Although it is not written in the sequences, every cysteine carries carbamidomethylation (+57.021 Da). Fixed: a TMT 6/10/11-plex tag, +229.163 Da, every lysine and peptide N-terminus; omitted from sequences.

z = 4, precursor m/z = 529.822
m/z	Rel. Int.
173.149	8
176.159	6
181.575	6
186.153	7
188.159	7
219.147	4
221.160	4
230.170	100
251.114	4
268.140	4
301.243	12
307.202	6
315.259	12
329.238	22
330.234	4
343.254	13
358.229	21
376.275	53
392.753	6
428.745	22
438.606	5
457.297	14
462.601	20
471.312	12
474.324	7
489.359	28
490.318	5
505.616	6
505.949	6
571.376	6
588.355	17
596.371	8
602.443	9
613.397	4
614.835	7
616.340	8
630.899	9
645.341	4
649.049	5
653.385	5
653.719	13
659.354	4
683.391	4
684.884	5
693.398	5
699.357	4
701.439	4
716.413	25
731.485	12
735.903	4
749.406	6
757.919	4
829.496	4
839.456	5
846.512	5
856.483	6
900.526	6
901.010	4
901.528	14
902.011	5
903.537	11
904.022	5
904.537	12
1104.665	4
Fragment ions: 230.170 intact tag, 301.243 a1, 307.202 b3(2+), 329.238 b1, 376.275 y1, 428.745 b5(2+), 457.297 b2, 462.601 b8(3+), 489.359 y2, 505.616 b9(3+), 505.949 b9(3+) M+1, 596.371 b3-17, 602.443 y3, 613.397 b3, 630.899 y7(2+), 645.341 int. DGKD, 659.354 int. GKDE, 684.884 b8-17(2+), 693.398 b8(2+), 731.485 y4, 749.406 b9-17(2+), 757.919 b9(2+), 839.456 b5-17, 846.512 y5, 856.483 b5
Candidate sequences: {"VQRQDGKDEIIK": "near certain"}
PTMs: only the fixed ones; Explained intensity: 55%; Backbone bonds with an ion: 9 of 11; Source protein: Cytoplasmic FMR1-interacting protein 2 (Cyfip2, Q5SQX6); Position in protein: 1185-1196; Neutral mass: 2115.259 Da; Residues the ladder does not order: Q4-D5, G6-K7

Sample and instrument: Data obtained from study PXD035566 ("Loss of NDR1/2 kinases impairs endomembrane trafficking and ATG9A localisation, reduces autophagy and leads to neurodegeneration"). The sample analysed here came from Mus musculus. The sample: strain: C57BL/6J background; material: hippocampus; time: postnatal day 20; extract: total proteome (phospho-enrichment flow-through), high-pH reversed-phase fraction; tmt mix: 5 control and 5 Ndr1/2 double knockout hippocampi; fraction: high-pH fraction 4. Digestion was done with trypsin. Acquisition: HCD on Orbitrap Eclipse.